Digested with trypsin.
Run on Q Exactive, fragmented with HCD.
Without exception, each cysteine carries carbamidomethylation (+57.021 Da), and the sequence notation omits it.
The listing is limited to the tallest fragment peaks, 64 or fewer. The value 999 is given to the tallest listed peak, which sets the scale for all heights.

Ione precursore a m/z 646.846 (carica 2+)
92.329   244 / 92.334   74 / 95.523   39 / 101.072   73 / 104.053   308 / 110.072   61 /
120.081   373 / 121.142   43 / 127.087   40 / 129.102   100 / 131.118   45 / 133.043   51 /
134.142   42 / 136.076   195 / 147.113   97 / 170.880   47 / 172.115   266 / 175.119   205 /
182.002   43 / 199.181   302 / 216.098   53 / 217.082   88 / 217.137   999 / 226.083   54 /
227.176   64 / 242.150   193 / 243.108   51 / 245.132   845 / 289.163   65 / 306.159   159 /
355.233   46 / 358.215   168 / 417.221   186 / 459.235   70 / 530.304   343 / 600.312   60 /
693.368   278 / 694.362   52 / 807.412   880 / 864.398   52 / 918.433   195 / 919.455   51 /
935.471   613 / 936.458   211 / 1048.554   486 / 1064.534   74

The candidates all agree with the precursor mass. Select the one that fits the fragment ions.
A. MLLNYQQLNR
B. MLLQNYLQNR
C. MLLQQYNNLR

The answer is MLLQNYLQNR, option B. Match counts for b and y ions: 7 for A, 11 for B and 6 for C.

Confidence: firm, 99%
Fragment matches:
175.12 → y1
289.16 → y2
417.22 → y3
530.30 → y4
693.37 → y5
807.41 → y6
935.47 → y7
1048.55 → y8
245.13 → b2
358.22 → b3
600.31 → b5
918.43 → y7-NH3
217.14 → a2
199.18 → internal LL-CO
227.18 → internal LL
242.15 → internal LQ
243.11 → internal QN
355.23 → internal LLQ
101.07 → immonium Q
104.05 → immonium M
136.08 → immonium Y